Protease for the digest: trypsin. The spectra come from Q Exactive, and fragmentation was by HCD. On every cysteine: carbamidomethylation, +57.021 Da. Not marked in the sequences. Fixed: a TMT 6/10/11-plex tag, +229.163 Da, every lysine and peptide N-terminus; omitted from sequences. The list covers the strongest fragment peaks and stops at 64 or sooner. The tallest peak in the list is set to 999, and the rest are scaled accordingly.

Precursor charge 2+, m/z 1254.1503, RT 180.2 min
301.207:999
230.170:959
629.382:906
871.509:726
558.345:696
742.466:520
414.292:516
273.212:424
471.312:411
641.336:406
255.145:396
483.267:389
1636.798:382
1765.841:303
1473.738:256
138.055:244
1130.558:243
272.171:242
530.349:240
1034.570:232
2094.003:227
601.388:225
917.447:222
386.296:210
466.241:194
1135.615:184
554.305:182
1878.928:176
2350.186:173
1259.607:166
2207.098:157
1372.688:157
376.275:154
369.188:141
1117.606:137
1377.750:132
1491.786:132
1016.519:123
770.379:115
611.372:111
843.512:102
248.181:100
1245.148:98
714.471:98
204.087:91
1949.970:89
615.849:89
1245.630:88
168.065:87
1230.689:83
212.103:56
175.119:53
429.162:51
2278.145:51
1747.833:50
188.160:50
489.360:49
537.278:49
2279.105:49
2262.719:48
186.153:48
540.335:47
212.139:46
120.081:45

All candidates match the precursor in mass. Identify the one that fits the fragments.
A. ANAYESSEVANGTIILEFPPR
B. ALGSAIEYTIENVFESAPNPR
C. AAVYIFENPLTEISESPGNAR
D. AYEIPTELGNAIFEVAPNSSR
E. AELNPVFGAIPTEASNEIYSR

The answer is B. Tally of matched b and y ions: 6 for A, 29 for B, 4 for C, 3 for D and 3 for E.

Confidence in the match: very high
Ion assignments:
175.119: y1
272.171: y2
483.267: y4
554.305: y5
641.336: y6
770.379: y7
917.447: y8
1016.519: y9
1130.558: y10
1259.607: y11
1372.688: y12
1473.738: y13
1636.798: y14
1765.841: y15
1878.928: y16
1949.970: y17
2094.003: y19
2207.098: y20
301.207: b1
414.292: b2
471.312: b3
558.345: b4
629.382: b5
742.466: b6
871.509: b7
1034.570: b8
1135.615: b9
1377.750: b11
1491.786: b12
255.145: y2-NH3
369.188: y3-NH3
466.241: y4-NH3
537.278: y5-NH3
1747.833: y15-H2O
540.335: b4-H2O
611.372: b5-H2O
1117.606: b9-H2O
1230.689: b10-H2O
273.212: a1
386.296: a2
530.349: a4
601.388: a5
714.471: a6
843.512: a7
1245.148: prec-H2O^2+
1245.630: prec-NH3^2+
212.103: PN internal
120.081: imm F
230.170: cleaved tag